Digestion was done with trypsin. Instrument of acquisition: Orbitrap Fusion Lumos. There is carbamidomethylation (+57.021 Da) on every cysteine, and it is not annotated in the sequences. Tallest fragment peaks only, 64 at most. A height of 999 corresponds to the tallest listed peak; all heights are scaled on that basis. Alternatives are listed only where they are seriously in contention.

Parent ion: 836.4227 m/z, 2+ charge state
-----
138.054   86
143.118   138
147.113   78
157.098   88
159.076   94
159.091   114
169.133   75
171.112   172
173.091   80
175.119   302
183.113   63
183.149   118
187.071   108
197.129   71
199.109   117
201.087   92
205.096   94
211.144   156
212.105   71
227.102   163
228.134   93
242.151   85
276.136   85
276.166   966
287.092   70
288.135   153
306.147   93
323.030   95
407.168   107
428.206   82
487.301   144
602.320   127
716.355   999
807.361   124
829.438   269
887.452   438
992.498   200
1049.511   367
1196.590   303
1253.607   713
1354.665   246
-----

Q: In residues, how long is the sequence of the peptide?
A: 15 residues long.

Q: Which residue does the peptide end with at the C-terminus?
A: Residue: arginine (R).

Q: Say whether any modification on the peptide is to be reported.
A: No.

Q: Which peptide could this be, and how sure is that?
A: AVFTGFGYLPEVDTR (firm, 99%)

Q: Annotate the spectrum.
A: y1 at 175.119 | y2 at 276.166 | y6 at 716.355 | y7 at 829.438 | y8 at 992.498 | y9 at 1049.511 | y10 at 1196.590 | y11 at 1253.607 | y12 at 1354.665 | b2 at 171.112 | a2 at 143.118 | TG internal at 159.076 | LP-28 internal at 183.149 | PE-28 internal at 199.109 | GF internal at 205.096 | LP internal at 211.144 | PE internal at 227.102

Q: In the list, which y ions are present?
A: y1, y2, y6, y7, y8, y9, y10, y11 and y12.

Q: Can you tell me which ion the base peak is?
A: You are looking at y6 at m/z 716.355, which corresponds to the last 6 residues (PEVDTR), charge 1+.